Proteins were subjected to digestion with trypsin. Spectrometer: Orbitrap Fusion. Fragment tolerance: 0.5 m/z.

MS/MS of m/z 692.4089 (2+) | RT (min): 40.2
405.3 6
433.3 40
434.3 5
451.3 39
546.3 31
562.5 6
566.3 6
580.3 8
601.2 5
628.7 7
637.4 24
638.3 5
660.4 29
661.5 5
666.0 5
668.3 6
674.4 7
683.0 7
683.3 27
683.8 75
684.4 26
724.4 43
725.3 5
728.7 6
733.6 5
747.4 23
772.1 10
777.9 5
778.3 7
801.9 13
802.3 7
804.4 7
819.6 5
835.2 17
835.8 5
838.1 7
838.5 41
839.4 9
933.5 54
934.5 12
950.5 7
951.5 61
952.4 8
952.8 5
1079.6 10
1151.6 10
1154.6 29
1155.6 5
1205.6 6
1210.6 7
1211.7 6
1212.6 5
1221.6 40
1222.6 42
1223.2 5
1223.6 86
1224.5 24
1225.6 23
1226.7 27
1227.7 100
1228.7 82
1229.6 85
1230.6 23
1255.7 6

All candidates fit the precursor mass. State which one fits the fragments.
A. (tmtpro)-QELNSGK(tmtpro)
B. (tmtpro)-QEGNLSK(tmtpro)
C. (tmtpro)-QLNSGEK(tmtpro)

Answer: C, (tmtpro)-QLNSGEK(tmtpro). b and y ions that find a matching peak: 5 for A, 6 for B and 12 for C.

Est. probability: 0.99
Labelled peaks: 405.3 [a1]; 433.3 [b1]; 451.3 [y1]; 546.3 [b2]; 580.3 [y2]; 637.4 [y3]; 638.3 [y3 isotope]; 660.4 [b3]; 661.5 [b3 isotope]; 683.8 [parent-18^2]; 724.4 [y4]; 725.3 [y4 isotope]; 747.4 [b4]; 804.4 [b5]; 838.5 [y5]; 839.4 [y5 isotope]; 933.5 [b6]; 951.5 [y6]; 952.4 [y6 isotope]